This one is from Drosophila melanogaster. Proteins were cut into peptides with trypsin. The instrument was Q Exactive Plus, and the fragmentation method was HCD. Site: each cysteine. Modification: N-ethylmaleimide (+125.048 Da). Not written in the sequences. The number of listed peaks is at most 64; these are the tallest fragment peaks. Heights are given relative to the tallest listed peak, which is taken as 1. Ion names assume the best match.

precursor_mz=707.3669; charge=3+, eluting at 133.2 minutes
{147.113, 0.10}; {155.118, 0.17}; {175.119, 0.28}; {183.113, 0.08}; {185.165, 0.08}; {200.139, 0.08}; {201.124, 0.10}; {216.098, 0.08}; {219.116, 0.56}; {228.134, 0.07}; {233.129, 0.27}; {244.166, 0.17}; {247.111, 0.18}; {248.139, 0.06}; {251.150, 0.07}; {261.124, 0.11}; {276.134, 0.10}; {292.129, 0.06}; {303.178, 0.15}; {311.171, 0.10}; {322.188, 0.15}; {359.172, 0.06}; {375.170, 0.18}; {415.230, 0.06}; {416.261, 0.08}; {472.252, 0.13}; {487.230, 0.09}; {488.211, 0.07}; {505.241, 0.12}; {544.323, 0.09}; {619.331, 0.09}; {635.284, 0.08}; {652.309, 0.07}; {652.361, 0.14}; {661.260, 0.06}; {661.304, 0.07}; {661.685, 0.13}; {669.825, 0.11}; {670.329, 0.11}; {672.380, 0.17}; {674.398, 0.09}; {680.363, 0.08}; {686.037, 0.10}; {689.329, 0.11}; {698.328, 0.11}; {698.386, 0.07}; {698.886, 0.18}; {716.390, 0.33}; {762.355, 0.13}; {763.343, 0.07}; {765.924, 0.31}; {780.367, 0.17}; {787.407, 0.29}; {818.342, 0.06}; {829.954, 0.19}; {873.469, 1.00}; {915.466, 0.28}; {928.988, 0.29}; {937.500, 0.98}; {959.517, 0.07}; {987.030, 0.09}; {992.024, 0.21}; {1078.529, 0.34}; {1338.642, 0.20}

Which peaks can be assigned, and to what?
175.119 y(1); 183.113 b(2)-64; 200.139 int VQ-28; 216.098 int QS; 219.116 a(2); 228.134 int VQ; 247.111 b(2); 311.171 b(3)-64; 322.188 y(2); 375.170 b(3); 652.361 y(10)^2+; 686.037 precursor-64^3+; 689.329 b(6); 716.390 y(11)^2+; 765.924 y(12)^2+; 829.954 y(13)^2+; 873.469 y(14)^2+; 928.988 y(15)-17^2+; 937.500 y(15)^2+; 987.030 y(16)^2+

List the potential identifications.
1. M(ox)VQSQVQQVQVLREEFR (very high)